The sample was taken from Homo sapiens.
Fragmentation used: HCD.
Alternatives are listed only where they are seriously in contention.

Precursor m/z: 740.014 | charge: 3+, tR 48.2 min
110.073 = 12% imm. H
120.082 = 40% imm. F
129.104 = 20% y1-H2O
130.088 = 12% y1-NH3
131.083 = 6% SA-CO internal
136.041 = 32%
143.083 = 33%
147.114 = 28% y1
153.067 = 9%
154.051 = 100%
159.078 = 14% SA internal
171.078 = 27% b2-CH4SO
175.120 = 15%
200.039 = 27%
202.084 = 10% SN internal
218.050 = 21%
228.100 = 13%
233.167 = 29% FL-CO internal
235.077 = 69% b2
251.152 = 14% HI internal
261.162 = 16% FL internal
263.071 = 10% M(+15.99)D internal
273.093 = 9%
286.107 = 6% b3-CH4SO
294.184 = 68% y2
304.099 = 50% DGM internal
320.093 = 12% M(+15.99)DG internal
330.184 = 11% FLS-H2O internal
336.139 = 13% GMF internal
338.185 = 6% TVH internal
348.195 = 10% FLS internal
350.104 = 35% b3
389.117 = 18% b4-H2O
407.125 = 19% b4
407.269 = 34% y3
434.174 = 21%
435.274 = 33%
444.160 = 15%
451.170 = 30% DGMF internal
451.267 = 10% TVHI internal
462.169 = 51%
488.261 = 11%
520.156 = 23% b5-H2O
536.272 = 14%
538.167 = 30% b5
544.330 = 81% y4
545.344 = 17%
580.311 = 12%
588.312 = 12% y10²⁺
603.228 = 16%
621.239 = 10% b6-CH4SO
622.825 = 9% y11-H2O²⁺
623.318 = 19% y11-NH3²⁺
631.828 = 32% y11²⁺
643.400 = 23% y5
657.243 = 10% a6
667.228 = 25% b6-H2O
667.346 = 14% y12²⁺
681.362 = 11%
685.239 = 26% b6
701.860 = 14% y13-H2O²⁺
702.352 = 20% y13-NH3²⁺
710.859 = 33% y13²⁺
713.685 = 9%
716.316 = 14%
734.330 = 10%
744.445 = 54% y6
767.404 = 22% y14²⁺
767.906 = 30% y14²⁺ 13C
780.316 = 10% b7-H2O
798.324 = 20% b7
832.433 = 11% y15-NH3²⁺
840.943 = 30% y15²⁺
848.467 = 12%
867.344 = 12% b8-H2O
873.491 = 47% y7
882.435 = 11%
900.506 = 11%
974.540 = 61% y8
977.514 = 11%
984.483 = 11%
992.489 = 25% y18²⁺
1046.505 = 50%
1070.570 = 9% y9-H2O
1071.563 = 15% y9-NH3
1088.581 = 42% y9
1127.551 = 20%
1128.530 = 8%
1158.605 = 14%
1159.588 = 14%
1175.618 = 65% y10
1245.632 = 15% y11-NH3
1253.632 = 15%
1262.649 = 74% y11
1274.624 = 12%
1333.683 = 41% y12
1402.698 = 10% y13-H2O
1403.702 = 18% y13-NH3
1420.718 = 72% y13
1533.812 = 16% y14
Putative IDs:
  SM(+15.99)DGMFLSASSNTETVHIFK 0.99
Modified residues: oxidation on M2
Elemental formula: C95H148N24O33S2
Calculated monoisotopic mass: 2217.0082 Da
Share of listed intensity explained: 71%
Backbone bonds with an ion: 18 of 19
Species: Homo sapiens
Stretches of unproven order: S1-M2